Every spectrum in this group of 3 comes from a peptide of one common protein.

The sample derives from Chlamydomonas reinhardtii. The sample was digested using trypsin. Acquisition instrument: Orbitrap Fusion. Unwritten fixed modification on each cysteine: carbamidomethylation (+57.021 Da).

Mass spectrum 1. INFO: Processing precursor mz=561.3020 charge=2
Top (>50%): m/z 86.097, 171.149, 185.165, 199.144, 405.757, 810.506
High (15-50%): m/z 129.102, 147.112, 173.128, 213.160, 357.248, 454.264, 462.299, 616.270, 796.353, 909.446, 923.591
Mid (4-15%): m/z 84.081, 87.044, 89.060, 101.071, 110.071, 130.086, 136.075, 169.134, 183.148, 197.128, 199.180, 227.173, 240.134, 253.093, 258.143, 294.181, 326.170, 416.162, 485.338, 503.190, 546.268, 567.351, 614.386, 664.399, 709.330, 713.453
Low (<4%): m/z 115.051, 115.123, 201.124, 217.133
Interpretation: VILSYHDFK 99%
Fragment ions: 147.112 (y1) | 294.181 (y2) | 546.268 (y4) | 709.330 (y5) | 909.446 (y7) | 213.160 (b2) | 129.102 (y1-H2O) | 130.086 (y1-NH3) | 185.165 (a2) | 503.190 (internal-SYHD) | 84.081 (imm K-NH3) | 86.097 (imm L/I) | 110.071 (imm H) | 136.075 (imm Y)

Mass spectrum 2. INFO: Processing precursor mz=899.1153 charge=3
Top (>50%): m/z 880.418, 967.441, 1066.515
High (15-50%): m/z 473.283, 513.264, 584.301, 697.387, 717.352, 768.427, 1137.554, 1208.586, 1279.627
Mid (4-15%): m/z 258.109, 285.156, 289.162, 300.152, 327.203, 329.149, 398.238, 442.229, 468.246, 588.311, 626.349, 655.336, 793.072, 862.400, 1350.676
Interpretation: ADALAAALAAQYGSAAAAAVSYEDLAGGR 99%
Fragment ions: 289.162 (y3) | 473.283 (y5) | 588.311 (y6) | 717.352 (y7) | 880.418 (y8) | 967.441 (y9) | 1066.515 (y10) | 1137.554 (y11) | 1208.586 (y12) | 1279.627 (y13) | 1350.676 (y14) | 258.109 (b3) | 442.229 (b5) | 513.264 (b6) | 584.301 (b7) | 697.387 (b8) | 768.427 (b9) | 862.400 (y8-H2O) | 285.156 (internal-AAAA) | 327.203 (internal-ALAA)

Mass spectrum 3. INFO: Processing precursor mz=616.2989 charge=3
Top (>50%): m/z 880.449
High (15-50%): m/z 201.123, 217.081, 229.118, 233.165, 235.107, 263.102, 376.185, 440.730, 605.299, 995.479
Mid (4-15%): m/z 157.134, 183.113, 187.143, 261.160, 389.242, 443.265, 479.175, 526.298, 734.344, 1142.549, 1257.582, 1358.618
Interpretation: LDFLTDFDPEQHLEK 99%
Fragment ions: 389.242 (y3) | 526.298 (y4) | 880.449 (y7) | 440.730 (y7++) | 995.479 (y8) | 1142.549 (y9) | 1257.582 (y10) | 1358.618 (y11) | 229.118 (b2) | 376.185 (b3) | 201.123 (a2) | 217.081 (internal-TD) | 233.165 (internal-FL-CO) | 235.107 (internal-DF-CO) | 261.160 (internal-FL) | 263.102 (internal-DF) | 479.175 (internal-TDFD) | 734.344 (internal-PEQHLE)

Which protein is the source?
Uncharacterized protein (CHLRE_08g380201v5, A0A2K3DHZ1).

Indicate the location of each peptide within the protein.
LDFLTDFDPEQHLEK (68-82), VILSYHDFK (149-157), ADALAAALAAQYGSAAAAAVSYEDLAGGR (440-468).

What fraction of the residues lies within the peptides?
53 of its 566 residues (9%).